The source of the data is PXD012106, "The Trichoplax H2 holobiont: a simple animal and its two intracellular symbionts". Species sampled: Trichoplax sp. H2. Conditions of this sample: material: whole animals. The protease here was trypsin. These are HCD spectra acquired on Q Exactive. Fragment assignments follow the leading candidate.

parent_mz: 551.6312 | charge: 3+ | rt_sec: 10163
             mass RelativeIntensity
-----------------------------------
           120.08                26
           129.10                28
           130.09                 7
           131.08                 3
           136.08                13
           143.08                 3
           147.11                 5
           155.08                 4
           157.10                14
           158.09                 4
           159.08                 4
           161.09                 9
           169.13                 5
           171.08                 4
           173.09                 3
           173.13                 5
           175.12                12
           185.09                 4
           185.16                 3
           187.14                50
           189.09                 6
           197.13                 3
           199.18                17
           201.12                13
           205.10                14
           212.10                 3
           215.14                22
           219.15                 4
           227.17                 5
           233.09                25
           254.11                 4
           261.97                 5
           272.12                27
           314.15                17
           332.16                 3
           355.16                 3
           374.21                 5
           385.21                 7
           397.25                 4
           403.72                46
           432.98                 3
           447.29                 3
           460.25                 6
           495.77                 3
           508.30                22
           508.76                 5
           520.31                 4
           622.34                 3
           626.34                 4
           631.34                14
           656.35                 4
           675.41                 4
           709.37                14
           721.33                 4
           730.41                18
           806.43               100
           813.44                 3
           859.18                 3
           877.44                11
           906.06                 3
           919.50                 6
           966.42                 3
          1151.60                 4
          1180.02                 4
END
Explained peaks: [(806.43, "y7"), (403.72, "y7 2+"), (272.12, "b3-H2O"), (508.30, "y4"), (314.15, "VTM-H2O internal"), (709.37, "y6"), (175.12, "y1"), (161.09, "a2"), (385.21, "b4-H2O"), (460.25, "y8 2+"), (919.50, "y8"), (189.09, "b2"), (171.08, "b2-H2O"), (158.09, "y1-NH3"), (1151.60, "y10"), (332.16, "VTM internal"), (622.34, "y5")]
Peptide candidates:
- TSTIVTMLPSNPHVR (0.99)
Modifications: none
Formula: C71H121N21O22S
Precursor mass error: +0.1 ppm
Explained intensity: 42%
Bonds covered: 8 of 14
Precursor neutral mass: 1651.872 Da